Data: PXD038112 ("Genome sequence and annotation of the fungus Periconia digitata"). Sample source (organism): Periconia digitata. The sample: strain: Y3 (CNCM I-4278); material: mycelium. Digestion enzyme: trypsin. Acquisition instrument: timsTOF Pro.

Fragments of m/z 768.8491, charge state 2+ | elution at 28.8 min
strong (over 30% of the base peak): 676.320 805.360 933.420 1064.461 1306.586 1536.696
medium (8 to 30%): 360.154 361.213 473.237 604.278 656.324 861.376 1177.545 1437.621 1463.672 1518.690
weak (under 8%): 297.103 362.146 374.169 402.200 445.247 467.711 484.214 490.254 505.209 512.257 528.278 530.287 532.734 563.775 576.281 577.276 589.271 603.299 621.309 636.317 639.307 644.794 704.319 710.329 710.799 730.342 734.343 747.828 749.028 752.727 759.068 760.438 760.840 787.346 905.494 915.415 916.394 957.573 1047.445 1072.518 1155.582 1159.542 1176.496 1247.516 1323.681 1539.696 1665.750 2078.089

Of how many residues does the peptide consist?
It contains 13 residues.

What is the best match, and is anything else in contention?
VMELMQEADESVR
Estimated probability: 99%
Runners-up: none in contention

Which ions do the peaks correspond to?
360.154 -> b3, 361.213 -> y3, 374.169 -> internal MEL, 445.247 -> a4, 473.237 -> b4, 490.254 -> y4, 505.209 -> internal MELM, 532.734 -> y9 2+, 576.281 -> a5, 589.271 -> y10 2+, 604.278 -> b5, 644.794 -> y11-H2O 2+, 676.320 -> y6, 710.799 -> y12-NH3 2+, 787.346 -> y7-H2O, 805.360 -> y7, 861.376 -> b7, 915.415 -> y8-H2O, 916.394 -> y8-NH3, 933.420 -> y8, 1047.445 -> b9, 1064.461 -> y9, 1159.542 -> y10-H2O, 1176.496 -> b10, 1177.545 -> y10, 1306.586 -> y11, 1437.621 -> y12, 1536.696 -> p

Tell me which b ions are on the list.
b3, b4, b5, b7, b9 and b10.